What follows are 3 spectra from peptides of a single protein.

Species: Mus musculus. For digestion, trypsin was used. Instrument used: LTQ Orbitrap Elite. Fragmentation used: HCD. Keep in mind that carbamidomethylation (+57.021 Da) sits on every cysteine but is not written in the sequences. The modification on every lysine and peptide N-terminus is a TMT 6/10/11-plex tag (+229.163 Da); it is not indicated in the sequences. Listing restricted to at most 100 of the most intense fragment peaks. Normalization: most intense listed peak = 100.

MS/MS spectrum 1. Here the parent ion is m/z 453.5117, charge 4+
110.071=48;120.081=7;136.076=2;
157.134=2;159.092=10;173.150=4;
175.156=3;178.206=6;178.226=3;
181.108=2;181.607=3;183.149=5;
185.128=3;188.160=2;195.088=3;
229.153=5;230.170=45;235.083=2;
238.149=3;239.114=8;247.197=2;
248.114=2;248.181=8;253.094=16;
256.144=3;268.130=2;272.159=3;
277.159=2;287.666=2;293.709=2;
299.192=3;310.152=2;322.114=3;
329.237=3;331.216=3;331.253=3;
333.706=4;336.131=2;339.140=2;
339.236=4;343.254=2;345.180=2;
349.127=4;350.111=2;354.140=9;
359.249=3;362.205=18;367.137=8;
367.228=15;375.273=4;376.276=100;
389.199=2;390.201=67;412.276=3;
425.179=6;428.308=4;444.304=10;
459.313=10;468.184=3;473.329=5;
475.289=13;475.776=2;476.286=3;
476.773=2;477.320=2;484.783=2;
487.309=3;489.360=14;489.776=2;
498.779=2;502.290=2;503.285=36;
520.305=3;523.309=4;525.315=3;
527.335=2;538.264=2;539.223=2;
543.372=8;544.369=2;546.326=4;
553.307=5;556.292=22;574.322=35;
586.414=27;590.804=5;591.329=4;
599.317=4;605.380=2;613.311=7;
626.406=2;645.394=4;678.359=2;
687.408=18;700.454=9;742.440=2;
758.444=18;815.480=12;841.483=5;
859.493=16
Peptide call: CLALATHDNPLK
Estimated confidence: 99%
Marked peaks: 376.276 is y1, 390.201 is b1, 110.071 is H immonium, 230.170 is tag ion, 503.285 is b2, 574.322 is b3, 586.414 is y3, 556.292 is b8^2, 687.408 is b4, 758.444 is b5, 362.205 is a1, 253.094 is internal HD, 859.493 is b6, 489.360 is y2, 475.289 is a2, 815.480 is y5, 354.140 is internal THD, 700.454 is y4, 367.137 is internal HDN, 239.114 is internal TH, 613.311 is b9^2, 425.179 is internal ATHD, 841.483 is b6-H2O, 546.326 is a3, 185.128 is internal LA, 468.184 is internal THDN, 359.249 is y1-NH3, 157.134 is internal LA-CO, 310.152 is internal ATH, 336.131 is internal THD-H2O, 476.773 is y6^2, 489.776 is b7-H2O^2, 498.779 is b7^2, 293.709 is y3^2

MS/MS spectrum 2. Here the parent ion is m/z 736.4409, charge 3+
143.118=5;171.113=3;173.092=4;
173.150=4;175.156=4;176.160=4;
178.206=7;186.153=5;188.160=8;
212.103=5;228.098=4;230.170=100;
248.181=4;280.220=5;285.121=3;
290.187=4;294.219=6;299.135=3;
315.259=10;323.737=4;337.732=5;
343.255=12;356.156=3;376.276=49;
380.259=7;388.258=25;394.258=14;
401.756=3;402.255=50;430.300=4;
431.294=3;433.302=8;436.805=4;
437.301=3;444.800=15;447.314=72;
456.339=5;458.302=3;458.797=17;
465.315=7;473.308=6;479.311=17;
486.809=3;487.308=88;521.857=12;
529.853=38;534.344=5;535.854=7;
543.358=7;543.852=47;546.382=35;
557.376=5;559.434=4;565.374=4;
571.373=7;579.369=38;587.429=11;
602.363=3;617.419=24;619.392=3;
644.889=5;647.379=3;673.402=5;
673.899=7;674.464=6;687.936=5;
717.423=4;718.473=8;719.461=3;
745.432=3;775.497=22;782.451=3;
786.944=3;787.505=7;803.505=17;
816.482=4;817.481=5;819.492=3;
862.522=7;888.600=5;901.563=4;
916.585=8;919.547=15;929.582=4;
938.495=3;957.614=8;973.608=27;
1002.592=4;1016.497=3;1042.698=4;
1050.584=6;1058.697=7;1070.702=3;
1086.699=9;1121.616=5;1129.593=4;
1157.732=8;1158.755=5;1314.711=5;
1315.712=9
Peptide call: KSEIGIAMGSGTAVAK
Estimated confidence: 99%
Marked peaks: 230.170 is tag ion, 487.308 is b5^2, 447.314 is y2, 402.255 is b3^2, 376.276 is y1, 543.852 is b6^2, 579.369 is b7^2, 546.382 is y3, 973.608 is b5, 617.419 is y4, 775.497 is y6, 458.797 is b4^2, 803.505 is b3, 919.547 is y8, 587.429 is b1, 1086.699 is b6, 1157.732 is b7, 916.585 is b4, 718.473 is y5, 673.899 is b9^2+i, 1058.697 is a6, 862.522 is y7, 1050.584 is y9, 674.464 is b2, 294.219 is b1^2, 673.402 is b9^2, 143.118 is internal IG-CO, 888.600 is a4, 644.889 is b8^2, 337.732 is b2^2, 1121.616 is y10, 559.434 is a1, 173.092 is internal TA, 745.432 is b11^2, 786.944 is b12-H2O^2, 171.113 is internal IG

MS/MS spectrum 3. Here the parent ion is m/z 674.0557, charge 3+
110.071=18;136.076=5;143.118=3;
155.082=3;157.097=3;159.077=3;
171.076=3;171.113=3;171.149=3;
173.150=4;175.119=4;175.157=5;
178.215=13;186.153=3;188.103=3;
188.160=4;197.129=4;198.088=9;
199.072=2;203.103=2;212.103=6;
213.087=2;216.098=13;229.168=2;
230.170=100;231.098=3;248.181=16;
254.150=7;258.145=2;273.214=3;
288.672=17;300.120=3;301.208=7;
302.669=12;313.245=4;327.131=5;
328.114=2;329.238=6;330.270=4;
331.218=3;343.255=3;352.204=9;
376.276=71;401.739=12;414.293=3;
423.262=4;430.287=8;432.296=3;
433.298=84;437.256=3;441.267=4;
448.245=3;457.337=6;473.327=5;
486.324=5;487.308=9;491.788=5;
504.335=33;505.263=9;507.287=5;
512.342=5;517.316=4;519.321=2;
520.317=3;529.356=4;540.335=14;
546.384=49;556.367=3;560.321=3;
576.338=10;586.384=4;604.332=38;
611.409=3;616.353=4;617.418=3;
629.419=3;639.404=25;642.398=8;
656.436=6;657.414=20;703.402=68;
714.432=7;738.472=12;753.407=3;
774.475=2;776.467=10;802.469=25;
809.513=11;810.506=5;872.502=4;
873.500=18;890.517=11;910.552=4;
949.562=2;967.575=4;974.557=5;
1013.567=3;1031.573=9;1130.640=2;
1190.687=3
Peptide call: AM[Oxidation]GVVVATGVNTEIGK
Estimated confidence: 99%
Marked peaks: 230.170 is tag ion, 433.298 is y2, 376.276 is y1, 703.402 is b5, 546.384 is y3, 604.332 is b4, 802.469 is b6, 639.404 is b5-CH4SO, 657.414 is y4-H2O, 873.500 is b7, 540.335 is b4-CH4SO, 216.098 is internal NT, 738.472 is b6-CH4SO, 890.517 is y6, 809.513 is b7-CH4SO, 576.338 is a4, 776.467 is y5, 198.088 is internal NT-H2O, 505.263 is b3, 1031.573 is b9, 301.208 is b1, 974.557 is b8, 967.575 is b9-CH4SO, 872.502 is y6-H2O, 441.267 is b3-CH4SO, 910.552 is b8-CH4SO, 529.356 is y3-NH3, 1013.567 is b9-H2O, 159.077 is internal TG, 171.113 is internal VA, 437.256 is y6-NH3^2, 231.098 is internal TE, 143.118 is internal VA-CO, 273.214 is a1, 448.245 is b2, 157.097 is internal GV, 188.103 is internal NT-CO, 258.145 is internal TGV, 213.087 is internal TE-H2O, 203.103 is internal TE-CO, 774.475 is a6, 1130.640 is b10

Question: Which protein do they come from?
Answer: Sarcoplasmic/endoplasmic reticulum calcium ATPase 2 (Atp2a2, O55143).

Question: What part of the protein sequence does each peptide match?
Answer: AMGVVVATGVNTEIGK (219-234), CLALATHDNPLK (560-571), KSEIGIAMGSGTAVAK (712-727).

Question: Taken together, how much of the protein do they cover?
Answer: Coverage = 44/1044 residues = 4%.